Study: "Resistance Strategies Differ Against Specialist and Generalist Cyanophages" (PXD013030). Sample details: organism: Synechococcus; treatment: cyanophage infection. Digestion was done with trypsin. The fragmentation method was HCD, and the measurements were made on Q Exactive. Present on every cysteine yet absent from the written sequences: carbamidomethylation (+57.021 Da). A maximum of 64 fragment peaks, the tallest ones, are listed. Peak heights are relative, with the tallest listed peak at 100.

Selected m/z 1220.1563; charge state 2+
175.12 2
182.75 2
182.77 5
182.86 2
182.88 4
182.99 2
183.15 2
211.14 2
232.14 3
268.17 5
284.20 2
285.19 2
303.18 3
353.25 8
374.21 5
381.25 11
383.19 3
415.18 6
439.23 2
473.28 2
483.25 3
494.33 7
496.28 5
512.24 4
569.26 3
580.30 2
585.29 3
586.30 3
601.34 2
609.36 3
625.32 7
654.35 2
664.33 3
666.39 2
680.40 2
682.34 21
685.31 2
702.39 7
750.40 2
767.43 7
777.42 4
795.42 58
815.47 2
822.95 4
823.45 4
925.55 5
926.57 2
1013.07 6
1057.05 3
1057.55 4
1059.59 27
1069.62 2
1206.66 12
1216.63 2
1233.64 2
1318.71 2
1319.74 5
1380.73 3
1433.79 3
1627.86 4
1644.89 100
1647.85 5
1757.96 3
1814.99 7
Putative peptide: IGEDPLGIPNNLFPFITQVAAGR
Chance of being right: 99%
Other candidates: none found
Modifications: none
Theoretical neutral mass: 2438.2958 Da
Mass error: +0.9 ppm
Intensity explained: 80%
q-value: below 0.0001
Neutral mass: 2438.298 Da
Residues the ladder does not order: I1-D4, P9-N10, P14-F15
Fragment annotation:
175.12	y1+
232.14	y2+
303.18	y3+
374.21	y4+
473.28	y5+
601.34	y6+
702.39	y7+
815.47	y8+
1059.59	y10+
1206.66	y11+
1319.74	y12+
1433.79	y13+
1644.89	y15+
822.95	y15++
1757.96	y16+
1814.99	y17+
1013.07	y19++
415.18	b4+
512.24	b5+
625.32	b6+
682.34	b7+
795.42	b8+
1233.64	b12+
1627.86	y15-NH3+
664.33	b7-H2O+
777.42	b8-H2O+
1216.63	b12-NH3+
654.35	a7+
767.43	a8+
183.15	PL-CO internal
211.14	PL internal
268.17	PLG internal
284.20	LGI internal
381.25	PLGI internal
383.19	DPLG internal
439.23	IPNN internal
586.30	PNNLF internal
823.45	y15++ 13C